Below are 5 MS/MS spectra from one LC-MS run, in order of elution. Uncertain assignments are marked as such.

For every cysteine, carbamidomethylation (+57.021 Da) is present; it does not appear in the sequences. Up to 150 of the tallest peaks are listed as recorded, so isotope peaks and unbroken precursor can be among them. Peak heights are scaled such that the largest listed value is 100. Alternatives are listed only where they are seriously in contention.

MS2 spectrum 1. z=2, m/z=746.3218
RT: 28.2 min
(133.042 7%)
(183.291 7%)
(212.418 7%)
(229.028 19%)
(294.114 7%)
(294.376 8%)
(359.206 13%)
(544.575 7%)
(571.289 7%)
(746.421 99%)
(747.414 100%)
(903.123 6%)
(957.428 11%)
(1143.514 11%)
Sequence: STCSVEQEPDPSR (confidence 0.90)
Mods: only the fixed ones | Stretches of unproven order: S1-C3, S4-V5, E6-E8, P9-D10, P11-R13
Explained peaks: y3 at 359.206, y8 at 957.428, y10 at 1143.514, immonium C(cam) at 133.042, y5 at 571.289

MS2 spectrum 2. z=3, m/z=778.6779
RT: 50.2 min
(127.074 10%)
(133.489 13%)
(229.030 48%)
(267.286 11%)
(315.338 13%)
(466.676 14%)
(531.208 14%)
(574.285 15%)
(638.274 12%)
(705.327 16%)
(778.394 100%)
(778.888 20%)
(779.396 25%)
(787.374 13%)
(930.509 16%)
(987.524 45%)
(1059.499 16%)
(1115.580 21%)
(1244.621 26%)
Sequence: M[+15.9949]EFHDQQELTPSTAEPSDQK (confidence 0.60)
Explained peaks: y10 at 1059.499, y5 at 574.285, b8++ at 531.208, b7++ at 466.676, b10++ at 638.274
Looks chimeric with: LAQEQGGGDNSLLVR, charge 2, m/z 778.91; its peaks: y9 at 930.509, y10 at 987.524, y11 at 1115.580, y12 at 1244.621

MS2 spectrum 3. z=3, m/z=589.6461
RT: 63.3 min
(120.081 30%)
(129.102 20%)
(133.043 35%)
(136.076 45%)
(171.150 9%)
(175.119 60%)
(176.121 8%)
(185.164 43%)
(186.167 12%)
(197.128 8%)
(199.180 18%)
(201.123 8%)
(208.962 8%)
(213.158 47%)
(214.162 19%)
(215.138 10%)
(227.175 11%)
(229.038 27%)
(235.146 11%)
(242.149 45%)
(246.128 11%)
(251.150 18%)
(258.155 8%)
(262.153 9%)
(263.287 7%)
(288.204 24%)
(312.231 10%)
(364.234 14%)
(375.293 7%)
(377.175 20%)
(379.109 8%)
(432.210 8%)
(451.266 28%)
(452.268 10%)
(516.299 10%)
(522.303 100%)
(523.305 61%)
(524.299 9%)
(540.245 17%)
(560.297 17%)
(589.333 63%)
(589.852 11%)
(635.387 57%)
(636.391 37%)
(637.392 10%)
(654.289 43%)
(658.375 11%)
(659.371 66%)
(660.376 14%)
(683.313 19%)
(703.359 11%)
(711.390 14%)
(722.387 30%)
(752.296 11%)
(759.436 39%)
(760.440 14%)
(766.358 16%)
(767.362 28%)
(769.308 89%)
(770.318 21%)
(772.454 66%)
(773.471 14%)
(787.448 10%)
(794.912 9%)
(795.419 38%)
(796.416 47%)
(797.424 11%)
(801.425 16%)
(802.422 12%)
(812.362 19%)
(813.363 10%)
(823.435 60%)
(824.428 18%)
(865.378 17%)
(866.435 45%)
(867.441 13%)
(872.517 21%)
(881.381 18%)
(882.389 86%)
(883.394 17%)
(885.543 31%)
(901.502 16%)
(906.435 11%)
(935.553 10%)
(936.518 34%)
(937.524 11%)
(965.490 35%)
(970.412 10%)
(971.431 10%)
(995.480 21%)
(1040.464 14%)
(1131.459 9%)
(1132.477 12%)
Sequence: KVTSSGVLLLDNYSDR (confidence 0.99)
Mods: none | Stretches of unproven order: K1-G6, S14-D15
Explained peaks: y6 at 769.308, y7 at 882.389, b8 at 772.454, b7 at 659.371, y1 at 175.119, immonium Y at 136.076, y5 at 654.289, b9 at 885.543, y6 isotope at 770.318, y8 at 995.480, y3 at 377.175, y7-NH3 at 865.378, y7 isotope at 883.394, y4 at 540.245, b6 at 560.297, b7 isotope at 660.376, y6-NH3 at 752.296, y1 isotope at 176.121
Looks chimeric with: GAILTTM[+15.9949]LVSR, charge 2, m/z 589.33; its peaks: b3 at 242.149, y6 at 722.387, y7 at 823.435, y8 at 936.518

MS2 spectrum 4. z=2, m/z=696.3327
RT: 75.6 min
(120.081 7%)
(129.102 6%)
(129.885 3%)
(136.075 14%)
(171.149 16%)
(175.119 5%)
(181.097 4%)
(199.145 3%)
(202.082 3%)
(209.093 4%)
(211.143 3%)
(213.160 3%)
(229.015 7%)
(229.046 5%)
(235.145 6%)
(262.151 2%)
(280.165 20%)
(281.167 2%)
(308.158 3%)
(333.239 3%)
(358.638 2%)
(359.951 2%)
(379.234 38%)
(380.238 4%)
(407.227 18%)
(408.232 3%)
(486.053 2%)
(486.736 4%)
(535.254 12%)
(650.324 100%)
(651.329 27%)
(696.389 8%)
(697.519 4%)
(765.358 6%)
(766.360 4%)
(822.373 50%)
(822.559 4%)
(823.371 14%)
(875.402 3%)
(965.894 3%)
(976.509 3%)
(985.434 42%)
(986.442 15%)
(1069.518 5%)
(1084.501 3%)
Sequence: [-17.0265]-QPVVYGDPYQSR (confidence 0.99)
Mods: cyclisation to pyroglutamate on the N-terminus | Stretches of unproven order: Q1-P2, P8-Q10
Explained peaks: y5 at 650.324, y7 at 822.373, y8 at 985.434, a4 at 379.234, y5 isotope at 651.329, a3 at 280.165, b4 at 407.227, internal-VV-CO at 171.149, y8 isotope at 986.442, y7 isotope at 823.371, immonium Y at 136.075, y4-H2O at 535.254, y6 at 765.358, y1 at 175.119, y6 isotope at 766.360, a4 isotope at 380.238, b2 at 209.093, a2 at 181.097, b3 at 308.158, y9 at 1084.501, internal-VV at 199.145, b4 isotope at 408.232, y2 at 262.151, a3 isotope at 281.167

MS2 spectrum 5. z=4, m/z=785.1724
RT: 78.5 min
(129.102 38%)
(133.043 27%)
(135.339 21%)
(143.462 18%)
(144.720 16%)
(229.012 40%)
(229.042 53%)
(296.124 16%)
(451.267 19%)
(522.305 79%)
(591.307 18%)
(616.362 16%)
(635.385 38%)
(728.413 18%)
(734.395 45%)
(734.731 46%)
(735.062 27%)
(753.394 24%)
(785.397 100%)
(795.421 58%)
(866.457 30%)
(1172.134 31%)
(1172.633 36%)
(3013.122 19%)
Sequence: SNKPIHTIILNPHVHLVGDDAACIAYIR (confidence 0.90)
Mods: only the fixed ones | Stretches of unproven order: S1-N11, P12-D20, Y26-R28
Explained peaks: y4 at 522.305, y6 at 795.421, b20+++ isotope at 734.731, b20+++ at 734.395, y5 at 635.385, b22++ isotope at 1172.633, b22++ at 1172.134, y7 at 866.457, immonium C(cam) at 133.043, b20+++ 2nd isotope at 735.062, y3 at 451.267, b11++ at 616.362

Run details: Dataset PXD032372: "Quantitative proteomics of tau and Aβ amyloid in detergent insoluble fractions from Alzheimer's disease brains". The specimen is from Homo sapiens. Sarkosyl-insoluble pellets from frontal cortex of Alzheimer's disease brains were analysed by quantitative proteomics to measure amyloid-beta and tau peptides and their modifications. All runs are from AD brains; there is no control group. Proteolytic enzyme: trypsin. The mass spectrometer used was Orbitrap Eclipse, with HCD as the fragmentation method.